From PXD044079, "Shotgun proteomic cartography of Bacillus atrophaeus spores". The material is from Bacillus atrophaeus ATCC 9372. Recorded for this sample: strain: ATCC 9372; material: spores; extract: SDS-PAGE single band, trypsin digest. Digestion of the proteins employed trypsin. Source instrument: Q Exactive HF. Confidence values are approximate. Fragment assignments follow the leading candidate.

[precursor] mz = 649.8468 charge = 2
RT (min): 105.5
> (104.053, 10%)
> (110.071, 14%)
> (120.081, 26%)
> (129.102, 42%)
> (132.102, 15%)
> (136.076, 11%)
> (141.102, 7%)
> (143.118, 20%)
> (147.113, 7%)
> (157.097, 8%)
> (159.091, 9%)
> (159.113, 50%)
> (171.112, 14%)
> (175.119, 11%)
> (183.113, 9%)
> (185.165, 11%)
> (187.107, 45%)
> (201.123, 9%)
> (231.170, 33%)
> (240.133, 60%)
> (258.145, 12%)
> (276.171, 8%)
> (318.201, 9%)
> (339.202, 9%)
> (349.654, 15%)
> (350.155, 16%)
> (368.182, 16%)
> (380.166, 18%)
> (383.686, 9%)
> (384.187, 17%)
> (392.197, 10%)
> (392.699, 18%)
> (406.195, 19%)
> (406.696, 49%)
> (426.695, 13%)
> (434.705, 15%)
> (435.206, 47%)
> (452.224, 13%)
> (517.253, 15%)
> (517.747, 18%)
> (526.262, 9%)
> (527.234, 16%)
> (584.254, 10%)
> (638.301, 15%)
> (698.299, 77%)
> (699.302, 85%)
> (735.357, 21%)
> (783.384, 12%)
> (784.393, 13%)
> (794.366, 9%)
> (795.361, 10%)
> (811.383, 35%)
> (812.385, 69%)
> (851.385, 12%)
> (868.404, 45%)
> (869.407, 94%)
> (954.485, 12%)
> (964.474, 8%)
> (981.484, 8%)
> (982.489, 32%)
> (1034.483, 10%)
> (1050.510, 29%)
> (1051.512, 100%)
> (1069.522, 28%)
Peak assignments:
  110.07 immonium H
  120.08 immonium F
  132.10 y1
  231.17 y2
  240.13 int. GLS-H2O
  258.15 int. GLS
  318.20 y3
  349.65 b7^2+
  380.17 b4
  406.20 b8^2+
  434.71 b9^2+
  527.23 b5
  584.25 b6
  698.30 b7
  783.38 a8
  811.38 b8
  851.39 b9-NH3
  868.40 b9
  981.48 b10
  1050.51 b11-H2O
Best candidate: HGGQFGNIGLSVI
ID confidence: 0.99
Modified residues: none; Molecular formula: C58H91N17O17; Precursor mass error: +0.9 ppm; Intensity explained: 32%; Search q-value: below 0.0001; Neutral mass: 1297.679 Da